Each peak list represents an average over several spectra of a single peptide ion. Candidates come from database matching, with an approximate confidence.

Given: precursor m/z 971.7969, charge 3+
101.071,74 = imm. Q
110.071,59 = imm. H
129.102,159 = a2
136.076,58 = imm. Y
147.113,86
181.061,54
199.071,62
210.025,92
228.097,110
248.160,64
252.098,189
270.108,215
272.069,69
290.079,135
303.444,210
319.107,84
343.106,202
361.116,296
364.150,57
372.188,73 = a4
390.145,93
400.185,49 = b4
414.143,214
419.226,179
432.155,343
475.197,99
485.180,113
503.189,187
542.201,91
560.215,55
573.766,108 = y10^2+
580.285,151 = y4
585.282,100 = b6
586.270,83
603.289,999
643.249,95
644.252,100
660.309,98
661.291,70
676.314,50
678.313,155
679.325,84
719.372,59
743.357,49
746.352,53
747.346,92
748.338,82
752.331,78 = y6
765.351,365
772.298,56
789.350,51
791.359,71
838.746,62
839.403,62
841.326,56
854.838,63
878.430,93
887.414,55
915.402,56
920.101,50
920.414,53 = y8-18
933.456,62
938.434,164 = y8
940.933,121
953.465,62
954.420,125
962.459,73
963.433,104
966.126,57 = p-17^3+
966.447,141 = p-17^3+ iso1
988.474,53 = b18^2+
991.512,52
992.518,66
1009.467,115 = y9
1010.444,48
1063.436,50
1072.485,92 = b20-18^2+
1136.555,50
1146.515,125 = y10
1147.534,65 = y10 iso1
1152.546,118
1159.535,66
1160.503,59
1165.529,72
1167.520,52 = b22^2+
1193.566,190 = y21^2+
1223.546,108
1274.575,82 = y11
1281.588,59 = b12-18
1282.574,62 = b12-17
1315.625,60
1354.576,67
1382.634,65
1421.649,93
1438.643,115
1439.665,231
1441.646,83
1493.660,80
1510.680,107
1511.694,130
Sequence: GVQDKGSVYDYSNLIQHASVGN[Deamidated]NQYR
Estimated confidence: 85%
Alternatives: -
PTMs: deamidation on N22; Formula: C125H189N37O44; Explained intensity: 20%

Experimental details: The biological material was derived from Escherichia coli. These are HCD spectra.